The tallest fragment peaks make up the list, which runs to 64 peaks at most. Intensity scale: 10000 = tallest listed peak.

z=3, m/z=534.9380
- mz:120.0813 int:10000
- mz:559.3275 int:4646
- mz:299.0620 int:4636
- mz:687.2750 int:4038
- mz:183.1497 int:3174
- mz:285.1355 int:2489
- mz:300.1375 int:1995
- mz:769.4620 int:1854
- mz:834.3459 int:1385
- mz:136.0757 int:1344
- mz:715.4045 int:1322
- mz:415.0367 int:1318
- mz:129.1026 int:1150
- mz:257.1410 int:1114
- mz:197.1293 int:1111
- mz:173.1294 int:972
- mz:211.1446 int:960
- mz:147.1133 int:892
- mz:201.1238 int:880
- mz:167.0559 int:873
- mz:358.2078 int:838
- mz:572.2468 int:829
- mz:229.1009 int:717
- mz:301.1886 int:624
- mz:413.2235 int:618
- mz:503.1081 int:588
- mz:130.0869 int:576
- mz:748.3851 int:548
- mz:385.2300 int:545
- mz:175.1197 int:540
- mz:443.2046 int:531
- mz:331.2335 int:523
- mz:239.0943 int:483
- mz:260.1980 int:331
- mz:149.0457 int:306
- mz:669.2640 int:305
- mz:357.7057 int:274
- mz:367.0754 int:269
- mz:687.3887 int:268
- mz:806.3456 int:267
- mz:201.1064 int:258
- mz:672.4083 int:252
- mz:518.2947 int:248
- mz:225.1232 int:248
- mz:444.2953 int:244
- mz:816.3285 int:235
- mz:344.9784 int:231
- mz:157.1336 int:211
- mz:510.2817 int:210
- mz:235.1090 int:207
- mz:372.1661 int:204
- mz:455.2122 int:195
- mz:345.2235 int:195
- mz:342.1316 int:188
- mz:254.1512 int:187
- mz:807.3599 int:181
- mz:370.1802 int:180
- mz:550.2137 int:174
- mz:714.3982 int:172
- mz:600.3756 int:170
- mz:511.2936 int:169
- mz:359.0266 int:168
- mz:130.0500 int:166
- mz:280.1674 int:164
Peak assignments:
immonium F 120.0813
y1-H2O 129.1026
y1-NH3 130.0869
y1 147.1133
internal-PL-CO 183.1497
internal-PM-CO 201.1064
internal-PL 211.1446
internal-PM 229.1009
internal-FS 235.1090
a2 257.1410
y2 260.1980
y5(2+) 280.1674
b2 285.1355
internal-PMA 300.1375
y3 331.2335
b3 372.1661
y7(2+) 385.2300
internal-LPMA 413.2235
b4 443.2046
y5 559.3275
b5 572.2468
b6-H2O 669.2640
y6 672.4083
b6 687.2750
y7 769.4620
a7 806.3456
b7-H2O 816.3285
b7 834.3459
Rank 1: HFSAEDFPLPMALK
How sure: 99%
Competing matches: -
Mods: none; Theoretical neutral mass: 1601.7912 Da; Precursor mass error: +0.6 ppm; Matched intensity: 66%; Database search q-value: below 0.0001; Protein match: Undecaprenyl-diphosphatase (uppP, A1AZA9); Measured neutral mass: 1601.792 Da

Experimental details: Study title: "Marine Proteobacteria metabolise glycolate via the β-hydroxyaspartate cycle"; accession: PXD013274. The specimen is from Paracoccus denitrificans PD1222. Sample conditions: strain: PD1222; material: cells; time: mid-exponential phase; extract: SDS lysate, tryptic peptides (SP3). Digestion: trypsin. Instrument | Q Exactive.